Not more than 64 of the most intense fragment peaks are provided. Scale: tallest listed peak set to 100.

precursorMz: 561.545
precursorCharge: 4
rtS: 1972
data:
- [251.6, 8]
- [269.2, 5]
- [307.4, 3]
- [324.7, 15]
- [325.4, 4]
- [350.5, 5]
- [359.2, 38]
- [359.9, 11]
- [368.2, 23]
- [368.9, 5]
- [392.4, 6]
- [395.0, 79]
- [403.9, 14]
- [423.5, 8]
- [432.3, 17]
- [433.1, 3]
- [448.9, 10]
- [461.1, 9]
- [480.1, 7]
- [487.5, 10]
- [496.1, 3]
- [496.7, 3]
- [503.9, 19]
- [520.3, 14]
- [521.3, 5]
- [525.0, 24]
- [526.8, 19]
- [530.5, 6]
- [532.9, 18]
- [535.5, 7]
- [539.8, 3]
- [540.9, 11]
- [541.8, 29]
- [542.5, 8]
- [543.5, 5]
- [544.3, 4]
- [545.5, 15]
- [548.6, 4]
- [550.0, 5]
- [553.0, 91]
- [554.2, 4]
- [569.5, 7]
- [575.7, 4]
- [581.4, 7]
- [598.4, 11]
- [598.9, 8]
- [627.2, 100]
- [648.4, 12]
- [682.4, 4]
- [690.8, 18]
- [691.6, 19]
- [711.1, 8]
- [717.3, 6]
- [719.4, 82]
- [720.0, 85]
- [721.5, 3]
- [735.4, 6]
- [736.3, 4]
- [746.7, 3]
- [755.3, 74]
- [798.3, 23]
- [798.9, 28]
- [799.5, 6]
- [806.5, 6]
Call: [+304.2071]-SQQSAGQGLGEAPRPHYR
Match probability: 99%
Mods: a TMTpro tag on the N-terminus; Molecular formula: C89[13C]7H152N30[15N]2O30; Monoisotopic mass: 2242.1528 Da; Share of listed intensity explained: 38%; Bonds covered: 9 of 17; Protein match: Breakpoint cluster region protein (Bcr, Q6PAJ1); Precursor neutral mass: 2242.151 Da
Annotation: 448.9 (y7²⁺), 461.1 (y12³⁺), 503.9 (y14³⁺), 520.3 (b2), 521.3 (b2+i), 532.9 (y15³⁺ or y9-H2O²⁺), 541.8 (y9²⁺), 598.4 (y10²⁺), 627.2 (y11²⁺), 648.4 (b3), 719.4 (y13²⁺), 735.4 (b4), 755.3 (y14²⁺), 798.9 (y15²⁺), 806.5 (b5)

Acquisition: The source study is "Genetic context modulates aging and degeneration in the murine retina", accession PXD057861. The sample was sourced from Mus musculus. Conditions of this sample: material: retina; mixed conditions: nine mouse strains at 4, 12 and 18 months, both sexes, plus pooled carrier channel. The sample was digested using trypsin. Instrument used: Orbitrap Eclipse. Fragmentation used: CID. The fragment scans are low resolution (about ±0.5 m/z).